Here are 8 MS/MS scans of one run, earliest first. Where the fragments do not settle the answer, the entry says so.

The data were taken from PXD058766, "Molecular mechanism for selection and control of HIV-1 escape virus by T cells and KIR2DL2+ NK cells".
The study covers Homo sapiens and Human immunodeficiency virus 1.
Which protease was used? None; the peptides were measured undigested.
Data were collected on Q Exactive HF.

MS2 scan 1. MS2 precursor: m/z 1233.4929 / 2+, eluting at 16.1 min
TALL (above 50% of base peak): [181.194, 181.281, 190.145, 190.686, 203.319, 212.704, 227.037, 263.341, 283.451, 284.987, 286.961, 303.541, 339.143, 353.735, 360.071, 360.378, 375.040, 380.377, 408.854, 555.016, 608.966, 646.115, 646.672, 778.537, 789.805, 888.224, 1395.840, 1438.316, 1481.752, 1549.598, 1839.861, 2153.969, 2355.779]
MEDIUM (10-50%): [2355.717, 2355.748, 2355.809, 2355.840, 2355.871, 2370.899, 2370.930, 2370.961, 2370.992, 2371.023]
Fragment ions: none
Plausible peptides: no confident match

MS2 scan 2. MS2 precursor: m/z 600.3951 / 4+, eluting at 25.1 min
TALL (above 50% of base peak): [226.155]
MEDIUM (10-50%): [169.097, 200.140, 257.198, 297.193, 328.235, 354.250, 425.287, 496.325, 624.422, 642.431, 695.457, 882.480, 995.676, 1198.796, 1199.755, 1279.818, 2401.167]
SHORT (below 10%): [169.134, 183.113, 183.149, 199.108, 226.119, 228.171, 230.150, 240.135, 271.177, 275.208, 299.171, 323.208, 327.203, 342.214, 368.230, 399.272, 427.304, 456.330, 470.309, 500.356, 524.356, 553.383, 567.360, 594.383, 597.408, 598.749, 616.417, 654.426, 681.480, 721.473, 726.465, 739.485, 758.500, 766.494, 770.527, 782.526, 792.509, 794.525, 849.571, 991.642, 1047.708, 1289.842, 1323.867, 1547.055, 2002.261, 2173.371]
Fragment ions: 616.417 is y6; 226.155 is b2; 297.193 is b3; 368.230 is b4; 496.325 is b5; 721.473 is b7; 792.509 is b8; 991.642 is b10; 200.140 is y2-H2O; 328.235 is y3-H2O; 399.272 is y4-H2O; 1199.755 is b12-NH3; 271.177 is internal-KAA; 342.214 is internal-AAKA; 354.250 is internal-KPK; 425.287 is internal-AKPK; 456.330 is internal-KAKK; 567.360 is internal-PKAAKA
Plausible peptides:
- PKAAKPKAAKPKAAKPKAAKAKKA	90%

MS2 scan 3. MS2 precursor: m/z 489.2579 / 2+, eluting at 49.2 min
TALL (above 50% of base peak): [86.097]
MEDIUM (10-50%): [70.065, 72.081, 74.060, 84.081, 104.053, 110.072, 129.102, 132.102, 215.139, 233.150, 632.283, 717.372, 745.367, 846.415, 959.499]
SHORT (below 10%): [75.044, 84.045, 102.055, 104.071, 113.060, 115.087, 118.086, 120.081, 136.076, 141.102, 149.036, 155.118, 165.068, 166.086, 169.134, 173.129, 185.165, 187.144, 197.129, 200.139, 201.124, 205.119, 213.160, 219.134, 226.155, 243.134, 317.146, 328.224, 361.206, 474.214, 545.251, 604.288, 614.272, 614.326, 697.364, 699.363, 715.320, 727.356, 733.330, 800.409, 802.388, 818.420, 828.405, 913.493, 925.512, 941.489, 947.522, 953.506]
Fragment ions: 132.102 is y1; 233.150 is y2; 474.214 is b4; 545.251 is b5; 632.283 is b6; 745.367 is b7; 846.415 is b8; 215.139 is y2-H2O; 328.224 is y3-H2O; 614.272 is b6-H2O; 727.356 is b7-H2O; 828.405 is b8-H2O; 604.288 is a6; 717.372 is a7; 818.420 is a8; 173.129 is internal-SL-CO; 201.124 is internal-SL; 74.060 is immonium T; 86.097 is immonium L/I; 104.053 is immonium M
Plausible peptides:
- MARDASLTL	95%

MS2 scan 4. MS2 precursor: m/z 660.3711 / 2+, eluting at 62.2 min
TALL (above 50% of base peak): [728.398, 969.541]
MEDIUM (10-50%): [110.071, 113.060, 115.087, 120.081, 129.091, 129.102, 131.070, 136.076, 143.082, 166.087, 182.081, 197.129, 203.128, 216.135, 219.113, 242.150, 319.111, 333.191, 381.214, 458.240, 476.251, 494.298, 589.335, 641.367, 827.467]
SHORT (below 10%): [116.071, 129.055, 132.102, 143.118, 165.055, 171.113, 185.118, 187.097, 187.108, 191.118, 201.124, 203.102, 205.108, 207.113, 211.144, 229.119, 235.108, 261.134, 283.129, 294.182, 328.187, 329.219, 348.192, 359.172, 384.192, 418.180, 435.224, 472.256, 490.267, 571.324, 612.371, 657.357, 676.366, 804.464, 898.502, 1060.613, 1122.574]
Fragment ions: none
Plausible peptides: unidentified

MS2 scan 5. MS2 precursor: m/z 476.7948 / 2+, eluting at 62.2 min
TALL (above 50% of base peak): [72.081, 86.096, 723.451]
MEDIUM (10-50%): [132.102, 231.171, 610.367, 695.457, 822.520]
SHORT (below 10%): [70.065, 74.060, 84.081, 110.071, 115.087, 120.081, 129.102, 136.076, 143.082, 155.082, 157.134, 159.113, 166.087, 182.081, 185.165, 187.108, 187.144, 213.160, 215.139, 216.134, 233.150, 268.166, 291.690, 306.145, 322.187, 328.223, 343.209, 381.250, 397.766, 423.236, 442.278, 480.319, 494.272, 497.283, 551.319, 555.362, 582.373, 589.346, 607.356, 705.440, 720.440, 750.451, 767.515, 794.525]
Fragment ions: 132.102 is y1; 233.150 is y2; 322.187 is b3; 423.236 is b4; 494.272 is b5; 607.356 is b6; 720.440 is b7; 215.139 is y2-H2O; 328.223 is y3-H2O; 750.451 is y7-H2O; 589.346 is b6-H2O; 157.134 is a2; 74.060 is immonium T; 86.096 is immonium L/I; 110.071 is immonium H
Plausible peptides:
- AIHTAILTL	95%
Looks chimeric with: SVRPGILVL, 2+, precursor 477.31. Ions: 187.108 is b2; 231.171 is y2; 343.209 is b3; 497.283 is b5; 610.367 is b6; 723.451 is b7; 767.515 is y7; 822.520 is b8

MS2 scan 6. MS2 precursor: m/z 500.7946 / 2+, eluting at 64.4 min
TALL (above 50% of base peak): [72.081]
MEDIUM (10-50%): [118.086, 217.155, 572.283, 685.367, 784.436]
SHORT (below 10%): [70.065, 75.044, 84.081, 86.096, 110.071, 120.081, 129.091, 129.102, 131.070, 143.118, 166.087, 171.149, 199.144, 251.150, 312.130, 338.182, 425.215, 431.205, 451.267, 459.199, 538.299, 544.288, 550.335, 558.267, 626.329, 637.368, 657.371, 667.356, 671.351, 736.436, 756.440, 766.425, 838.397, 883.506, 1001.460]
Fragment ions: 118.086 is y1; 217.155 is y2; 459.199 is b4; 572.283 is b5; 685.367 is b6; 784.436 is b7; 883.506 is b8; 199.144 is y2-H2O; 667.356 is b6-H2O; 766.425 is b7-H2O; 431.205 is a4; 544.288 is a5; 657.371 is a6; 756.440 is a7; 251.150 is internal-HI; 312.130 is internal-SSH; 338.182 is internal-SHI; 425.215 is internal-SSHI; 451.267 is internal-SHIL; 72.081 is immonium V; 86.096 is immonium L/I; 110.071 is immonium H; 120.081 is immonium F
Plausible peptides:
- FSSHILVVV	90%

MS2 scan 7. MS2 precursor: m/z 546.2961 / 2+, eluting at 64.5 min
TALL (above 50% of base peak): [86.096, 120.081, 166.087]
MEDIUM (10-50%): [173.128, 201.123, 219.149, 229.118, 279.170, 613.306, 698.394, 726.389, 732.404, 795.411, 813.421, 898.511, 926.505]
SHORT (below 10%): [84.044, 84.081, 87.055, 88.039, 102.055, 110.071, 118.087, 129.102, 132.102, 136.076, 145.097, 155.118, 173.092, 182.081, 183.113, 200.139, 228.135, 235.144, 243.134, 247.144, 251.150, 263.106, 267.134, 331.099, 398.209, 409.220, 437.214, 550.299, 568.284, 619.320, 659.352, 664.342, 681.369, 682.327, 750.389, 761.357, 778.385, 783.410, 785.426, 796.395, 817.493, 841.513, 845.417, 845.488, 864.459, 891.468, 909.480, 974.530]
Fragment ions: 166.087 is y1; 279.170 is y2; 613.306 is b5; 726.389 is b6; 813.421 is b7; 926.505 is b8; 795.411 is b7-H2O; 796.395 is b7-NH3; 398.209 is b7-H2O 2+; 909.480 is b8-NH3; 698.394 is a6; 785.426 is a7; 898.511 is a8; 173.128 is internal-LS-CO; 183.113 is internal-LS-H2O; 200.139 is internal-NL-CO; 201.123 is internal-LS; 228.135 is internal-NL; 84.044 is immonium Q-NH3; 84.081 is immonium K-NH3; 86.096 is immonium L/I; 87.055 is immonium N; 120.081 is immonium F
Plausible peptides:
- KQNQNLSLF	80%

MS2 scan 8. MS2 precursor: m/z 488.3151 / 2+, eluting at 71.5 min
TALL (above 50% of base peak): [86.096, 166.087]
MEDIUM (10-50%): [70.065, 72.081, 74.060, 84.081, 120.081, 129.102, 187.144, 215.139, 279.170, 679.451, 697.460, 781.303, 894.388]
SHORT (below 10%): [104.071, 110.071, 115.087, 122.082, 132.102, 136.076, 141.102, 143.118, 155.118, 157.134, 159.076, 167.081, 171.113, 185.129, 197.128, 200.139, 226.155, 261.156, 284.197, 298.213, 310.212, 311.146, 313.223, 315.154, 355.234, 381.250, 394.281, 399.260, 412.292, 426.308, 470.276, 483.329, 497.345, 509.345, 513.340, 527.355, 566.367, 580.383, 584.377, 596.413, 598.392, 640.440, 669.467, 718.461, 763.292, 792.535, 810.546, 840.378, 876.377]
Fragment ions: 166.087 is y1; 279.170 is y2; 171.113 is b2; 412.292 is b4; 483.329 is b5; 596.413 is b6; 697.460 is b7; 810.546 is b8; 394.281 is b4-H2O; 679.451 is b7-H2O; 792.535 is b8-H2O; 143.118 is a2; 669.467 is a7; 157.134 is internal-LA-CO; 185.129 is internal-LA; 187.144 is internal-IT-CO; 197.128 is internal-IT-H2O; 200.139 is internal-AK; 215.139 is internal-IT; 298.213 is internal-LAI; 313.223 is internal-AKL; 399.260 is internal-LAIT; 426.308 is internal-KLAI; 72.081 is immonium V; 74.060 is immonium T; 84.081 is immonium K-NH3; 86.096 is immonium L/I; 120.081 is immonium F
Plausible peptides:
- VAKLAITLF	95%